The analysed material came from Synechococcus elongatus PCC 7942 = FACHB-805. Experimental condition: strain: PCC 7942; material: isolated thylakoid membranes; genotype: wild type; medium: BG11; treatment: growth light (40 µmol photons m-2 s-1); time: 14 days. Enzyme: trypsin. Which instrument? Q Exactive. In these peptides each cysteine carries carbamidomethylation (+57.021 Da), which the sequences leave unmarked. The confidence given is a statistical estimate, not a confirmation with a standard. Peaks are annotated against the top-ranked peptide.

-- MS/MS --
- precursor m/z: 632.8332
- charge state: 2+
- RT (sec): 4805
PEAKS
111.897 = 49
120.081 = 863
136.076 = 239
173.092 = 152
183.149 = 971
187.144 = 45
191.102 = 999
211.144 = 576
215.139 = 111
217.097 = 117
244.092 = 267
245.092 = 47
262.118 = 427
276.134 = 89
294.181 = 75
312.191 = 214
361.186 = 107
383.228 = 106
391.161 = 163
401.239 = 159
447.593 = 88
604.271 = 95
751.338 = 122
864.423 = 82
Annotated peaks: {"191.102": "y2 +TA", "401.239": "y4 +PI", "262.118": "b2 +FN", "361.186": "b3 +V", "604.271": "b5 +DQ", "751.338": "b6 +F", "864.423": "b7 +L", "173.092": "y2-H2O", "383.228": "y4-H2O", "245.092": "b2-NH3", "183.149": "internal LP-CO", "187.144": "internal IT-CO", "211.144": "internal LP", "215.139": "internal IT", "244.092": "internal DQ", "276.134": "internal QF", "294.181": "internal PIT-H2O", "312.191": "internal PIT", "391.161": "internal DQF", "120.081": "imm. F"}
Peptide: FNVDQFLPITA, 0.99
Theoretical neutral mass: 1263.6499 Da; Cleavages seen: 6 of 10; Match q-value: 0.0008; Cleavage: one end was not made by the enzyme; Order taken from the database: F1-N2, D4-Q5, P8-I9, T10-A11